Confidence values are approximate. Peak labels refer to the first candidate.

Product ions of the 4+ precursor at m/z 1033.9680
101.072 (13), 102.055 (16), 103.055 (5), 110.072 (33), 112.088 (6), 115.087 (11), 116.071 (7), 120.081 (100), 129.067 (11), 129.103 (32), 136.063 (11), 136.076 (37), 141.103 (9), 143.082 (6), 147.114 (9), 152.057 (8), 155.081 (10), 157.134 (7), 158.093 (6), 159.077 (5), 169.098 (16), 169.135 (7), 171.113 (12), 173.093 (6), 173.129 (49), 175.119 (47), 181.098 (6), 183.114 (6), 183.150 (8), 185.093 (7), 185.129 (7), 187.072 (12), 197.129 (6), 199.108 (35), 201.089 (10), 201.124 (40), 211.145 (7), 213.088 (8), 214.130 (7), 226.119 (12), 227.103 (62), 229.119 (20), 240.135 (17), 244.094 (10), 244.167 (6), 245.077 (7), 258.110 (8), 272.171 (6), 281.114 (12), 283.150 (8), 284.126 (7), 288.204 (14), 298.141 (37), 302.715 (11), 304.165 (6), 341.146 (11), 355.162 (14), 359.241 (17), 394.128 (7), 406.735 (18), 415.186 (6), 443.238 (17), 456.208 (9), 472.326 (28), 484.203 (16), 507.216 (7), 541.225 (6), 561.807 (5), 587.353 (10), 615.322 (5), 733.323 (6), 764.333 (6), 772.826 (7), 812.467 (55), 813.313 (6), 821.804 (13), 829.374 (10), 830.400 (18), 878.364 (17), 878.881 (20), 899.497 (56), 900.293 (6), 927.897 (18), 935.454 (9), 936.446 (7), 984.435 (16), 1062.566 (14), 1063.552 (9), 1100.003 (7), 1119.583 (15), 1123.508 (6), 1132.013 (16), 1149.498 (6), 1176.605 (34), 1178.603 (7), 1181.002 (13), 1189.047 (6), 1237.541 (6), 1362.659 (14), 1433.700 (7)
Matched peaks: immonium Q (101.072), immonium E (102.055), immonium H (110.072), immonium R-NH3 (112.088), immonium F (120.081), int. GA (129.067), immonium Y (136.076), int. LA-CO (157.134), y1-NH3+ (158.093), int. EG-CO (159.077), int. EA-CO (173.093), y1+ (175.119), int. IP-CO (183.150), int. SP (185.093), int. LA (185.129), int. EG (187.072), int. PE-CO (199.108), int. EA (201.089), int. DL-CO (201.124), int. IP (211.145), b2+ (214.130), int. PQ (226.119), int. PE (227.103), int. DL (229.119), int. QD (244.094), int. EGA (258.110), b3-H3PO4+ (283.150), y2+ (288.204), int. PEA (298.141), int. PQD (341.146), int. PEAG (355.162), y3+ (359.241), int. YDD (394.128), y7++ (406.735), y4+ (472.326), int. PEAGE (484.203), int. PEAGEG (541.225), y5+ (587.353), b14-H3PO4++ (772.826), y7+ (812.467), b14-NH3++ (813.313), b14++ (821.804), b15-H3PO4++ (829.374), y16++ (830.400), b15++ (878.364), y8+ (899.497), b8+ (900.293), b16++ (927.897), b17-H3PO4++ (935.454), b17++ (984.435), y9+ (1062.566), y10+ (1119.583), b20-H3PO4++ (1132.013), y11+ (1176.605), b20++ (1181.002), b21++ (1237.541), y13+ (1362.659), y14+ (1433.700)
Best candidate: RGS[Phospho]M[Oxidation]EGADLEEFSHLVLYDDIPEAGEGGYSPQDLALR
Conf.: 98%
Alternatives: -
Modified residues: phosphorylation on S3 and oxidation on M4 | Theoretical neutral mass: 4131.8409 Da | Error: +0.5 ppm | Matched intensity: 72% | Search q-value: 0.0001 | Protein's organism: Neurospora crassa | Neutral mass: 4131.843 Da

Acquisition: This sample is of Neurospora crassa origin. Peptides were produced with trypsin as the protease. Mass spectrometer: Q Exactive.